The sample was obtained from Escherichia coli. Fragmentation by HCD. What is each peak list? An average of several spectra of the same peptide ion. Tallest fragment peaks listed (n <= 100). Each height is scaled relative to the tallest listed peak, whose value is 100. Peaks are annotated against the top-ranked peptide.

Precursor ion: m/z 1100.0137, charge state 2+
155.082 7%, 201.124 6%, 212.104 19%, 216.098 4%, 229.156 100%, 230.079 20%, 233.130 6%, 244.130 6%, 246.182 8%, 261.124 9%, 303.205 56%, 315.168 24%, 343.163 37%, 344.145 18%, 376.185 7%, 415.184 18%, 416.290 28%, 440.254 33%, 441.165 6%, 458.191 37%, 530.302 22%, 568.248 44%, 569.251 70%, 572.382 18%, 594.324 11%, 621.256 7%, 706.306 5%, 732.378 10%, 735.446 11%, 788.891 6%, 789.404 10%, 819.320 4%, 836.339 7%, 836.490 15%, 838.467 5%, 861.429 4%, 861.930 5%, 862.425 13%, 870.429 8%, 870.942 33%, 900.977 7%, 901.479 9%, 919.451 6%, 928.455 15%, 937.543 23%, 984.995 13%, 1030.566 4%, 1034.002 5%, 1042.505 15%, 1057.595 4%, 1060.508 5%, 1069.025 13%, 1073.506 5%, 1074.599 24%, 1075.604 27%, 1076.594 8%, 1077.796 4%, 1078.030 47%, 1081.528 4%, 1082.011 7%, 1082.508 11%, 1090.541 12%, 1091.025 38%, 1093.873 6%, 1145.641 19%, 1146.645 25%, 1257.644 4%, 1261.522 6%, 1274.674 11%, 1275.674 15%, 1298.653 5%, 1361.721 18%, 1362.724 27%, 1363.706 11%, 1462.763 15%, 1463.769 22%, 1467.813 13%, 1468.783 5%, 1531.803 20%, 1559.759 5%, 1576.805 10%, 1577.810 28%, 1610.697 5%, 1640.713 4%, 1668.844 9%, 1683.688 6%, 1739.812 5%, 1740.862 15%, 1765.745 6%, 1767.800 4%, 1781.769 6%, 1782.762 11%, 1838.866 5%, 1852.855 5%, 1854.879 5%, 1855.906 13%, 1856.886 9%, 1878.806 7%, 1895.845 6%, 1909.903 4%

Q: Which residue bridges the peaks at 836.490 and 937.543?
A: The spacing comes out at 101.053. That corresponds to threonine (T), residue mass 101.048.

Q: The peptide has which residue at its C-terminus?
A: K = lysine.

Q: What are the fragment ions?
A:
246.182	y(2) +VK
303.205	y(3) +G
416.290	y(4) +I
572.382	y(6) +GV
735.446	y(7) +Y
836.490	y(8) +T
937.543	y(9) +T
1074.599	y(10) +H
1145.641	y(11) +A
1274.674	y(12) +E
1361.721	y(13) +S
1462.763	y(14) +T
1576.805	y(15) +N
415.184	b(4)
229.156	y(2)-NH3
1257.644	y(12)-NH3
1765.745	b(16)-H2O
1091.025	precursor-H2O 2+
344.145	internal DID
1075.604	y(10) iso1
1076.594	y(10) iso2
1146.645	y(11) iso1
1275.674	y(12) iso1
1362.724	y(13) iso1
1363.706	y(13) iso2
1463.769	y(14) iso1

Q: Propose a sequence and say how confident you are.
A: ADIDY[Nitro]NTSEAHTTYGVIGVK
How sure: 0.99

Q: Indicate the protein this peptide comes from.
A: Small ribosomal subunit protein uS3 (rpsC, P0A7V3), residues 180 to 199.

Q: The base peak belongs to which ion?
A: The annotation at m/z 229.156 is y(2)-NH3, which stands for the last 2 residues (VK), charge 1+ after loss of ammonia.

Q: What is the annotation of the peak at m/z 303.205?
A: What appears at m/z 303.205 is y(3), namely the last 3 residues (GVK), charge 1+.